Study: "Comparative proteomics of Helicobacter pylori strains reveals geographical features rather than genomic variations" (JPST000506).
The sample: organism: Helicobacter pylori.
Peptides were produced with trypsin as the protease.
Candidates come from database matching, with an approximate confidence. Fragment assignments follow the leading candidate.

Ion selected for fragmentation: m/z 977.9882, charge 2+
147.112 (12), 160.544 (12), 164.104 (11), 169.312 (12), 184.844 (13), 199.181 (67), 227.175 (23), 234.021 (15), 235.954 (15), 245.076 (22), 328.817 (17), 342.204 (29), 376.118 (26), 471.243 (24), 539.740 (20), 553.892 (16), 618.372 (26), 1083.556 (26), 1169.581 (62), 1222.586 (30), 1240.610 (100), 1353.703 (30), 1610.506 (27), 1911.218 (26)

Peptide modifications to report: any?
None.

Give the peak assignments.
y1 +K (147.112); y5 (618.372); y10 (1169.581); y11 +A (1240.610); y12 +I (1353.703); b2 +LI (227.175); b3 +D (342.204); b4 +E (471.243); b11 (1222.586); a2 (199.181); internal DE (245.076); internal DEM (376.118)

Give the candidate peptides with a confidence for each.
{"LIDEMIASGYEDKETLK": "firm, 99%"}

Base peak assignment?
m/z 1240.610 is labelled y11, which refers to the last 11 residues (ASGYEDKETLK), charge 1+.